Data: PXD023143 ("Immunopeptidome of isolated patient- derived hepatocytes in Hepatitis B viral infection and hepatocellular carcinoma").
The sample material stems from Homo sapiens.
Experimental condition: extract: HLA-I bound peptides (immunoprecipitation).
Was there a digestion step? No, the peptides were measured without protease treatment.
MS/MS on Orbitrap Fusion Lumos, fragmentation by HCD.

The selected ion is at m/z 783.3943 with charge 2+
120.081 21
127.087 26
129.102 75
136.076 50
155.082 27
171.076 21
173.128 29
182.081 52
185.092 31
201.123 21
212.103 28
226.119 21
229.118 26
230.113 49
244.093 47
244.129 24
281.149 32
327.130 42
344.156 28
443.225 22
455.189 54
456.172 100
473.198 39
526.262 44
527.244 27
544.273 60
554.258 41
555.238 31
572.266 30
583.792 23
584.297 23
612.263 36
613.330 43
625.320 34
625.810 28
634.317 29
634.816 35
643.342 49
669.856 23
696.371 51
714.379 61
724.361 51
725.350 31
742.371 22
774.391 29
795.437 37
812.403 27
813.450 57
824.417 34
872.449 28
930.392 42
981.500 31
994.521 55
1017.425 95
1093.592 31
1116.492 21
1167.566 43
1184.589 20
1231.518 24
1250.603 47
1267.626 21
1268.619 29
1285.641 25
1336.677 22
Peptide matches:
#1 QTNEVGLKQADTVY [confident]
Formula: C67H108N18O25 | Monoisotopic mass: 1564.7733 Da | Error: +0.5 ppm | Share of listed intensity explained: 61% | From protein: Carbamoyl-phosphate synthase [ammonia], mitochondrial (CPS1, P31327) | Species: Homo sapiens | Neutral mass: 1564.774 Da
Interpreted peaks:
- 136.076: immonium Y
- 173.128: int(TV-CO)
- 182.081: y1
- 201.123: int(TV)
- 212.103: b2-H2O
- 229.118: int(EV)
- 230.113: b2
- 244.093: int(NE)
- 281.149: y2
- 327.130: b3-NH3
- 344.156: b3
- 443.225: int(KQAD)
- 455.189: b4-H2O
- 456.172: b4-NH3
- 473.198: b4
- 544.273: a5
- 554.258: b5-H2O
- 555.238: b5-NH3
- 572.266: b5
- 583.792: b11-H2O(2+)
- 584.297: b11-H2O(2+) M+1
- 612.263: b6-NH3
- 634.317: b12-H2O(2+)
- 634.816: b12-NH3(2+)
- 714.379: a7
- 724.361: b7-H2O
- 725.350: b7-NH3
- 742.371: b7
- 774.391: precursor-H2O(2+)
- 824.417: y7
- 981.500: b9-NH3
- 994.521: y9
- 1093.592: y10
- 1167.566: b11-NH3
- 1184.589: b11
- 1267.626: b12-H2O
- 1268.619: b12-NH3
- 1285.641: b12
- 1336.677: y12